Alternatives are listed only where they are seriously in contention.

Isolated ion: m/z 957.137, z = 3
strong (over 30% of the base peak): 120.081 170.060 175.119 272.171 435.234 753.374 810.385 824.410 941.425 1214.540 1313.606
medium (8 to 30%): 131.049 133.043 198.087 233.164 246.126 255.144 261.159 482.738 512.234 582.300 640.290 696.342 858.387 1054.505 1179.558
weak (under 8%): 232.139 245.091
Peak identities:
175.119  y_1 +R
272.171  y_2 +P
435.234  y_3 +Y
582.300  y_4 +F
696.342  y_5 +N
810.385  y_6 +N
941.425  y_7 +M
1054.505  y_8 +L
1214.540  y_9 +C(+57.02)
1313.606  y_10 +V
261.159  b_2 +IF
255.144  y_2-17
233.164  a_2
512.234  internal-PPSTE
640.290  internal-PPSTEQ
120.081  Imm-F
133.043  Imm-C(cam)
Top candidate: IFPPSTEQLATGGASVVC(+57.02)LMNNFYPR (90%)
Modifications: carbamidomethylation on C18 | Molecular formula: C128H197N33O38S2 | Calculated monoisotopic mass: 2868.3939 Da | Cleavages seen: 11 of 25 | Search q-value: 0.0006 | Observed mass: 2868.389 Da | Termini: one end was not made by the enzyme | Stretches of unproven order: I1-F2, P3-V16

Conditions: The sample was taken from Rattus norvegicus. Sample conditions: method: nanoLC-MS/MS, data-dependent acquisition, label-free. Digestion enzyme: trypsin.